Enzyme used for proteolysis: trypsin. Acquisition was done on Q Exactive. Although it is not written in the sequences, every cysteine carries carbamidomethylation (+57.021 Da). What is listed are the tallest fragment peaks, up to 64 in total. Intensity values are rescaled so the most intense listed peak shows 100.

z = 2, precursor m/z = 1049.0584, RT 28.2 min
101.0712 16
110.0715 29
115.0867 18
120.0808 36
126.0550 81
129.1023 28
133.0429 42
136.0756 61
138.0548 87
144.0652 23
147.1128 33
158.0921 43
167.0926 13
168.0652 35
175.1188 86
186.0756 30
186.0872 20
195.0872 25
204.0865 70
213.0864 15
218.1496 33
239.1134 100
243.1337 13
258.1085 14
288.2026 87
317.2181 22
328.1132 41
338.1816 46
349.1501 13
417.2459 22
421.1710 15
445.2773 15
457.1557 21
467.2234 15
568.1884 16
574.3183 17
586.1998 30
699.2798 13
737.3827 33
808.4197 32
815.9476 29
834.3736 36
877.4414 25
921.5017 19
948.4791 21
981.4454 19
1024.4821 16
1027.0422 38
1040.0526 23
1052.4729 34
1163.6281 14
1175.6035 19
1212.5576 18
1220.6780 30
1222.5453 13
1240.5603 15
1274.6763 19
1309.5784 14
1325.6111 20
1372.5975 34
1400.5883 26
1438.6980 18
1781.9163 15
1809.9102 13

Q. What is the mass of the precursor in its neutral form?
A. Using (m/z − 1.00728) × 2, the mass is 2096.102 Da.

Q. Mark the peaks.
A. [(175.1188, "y1"), (288.2026, "y2"), (417.2459, "y3"), (877.4414, "y7"), (948.4791, "y8"), (1175.6035, "y10"), (1274.6763, "y11"), (815.9476, "y14++"), (239.1134, "b2"), (338.1816, "b3"), (467.2234, "b4"), (1220.6780, "b11"), (1809.9102, "b16"), (158.0921, "y1-NH3"), (1781.9163, "a16"), (1040.0526, "parent-H2O++"), (110.0715, "H immonium"), (120.0808, "F immonium")]

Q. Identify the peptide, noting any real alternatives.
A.
1. THVESLRVNLAPFSEELR (confident, 99%)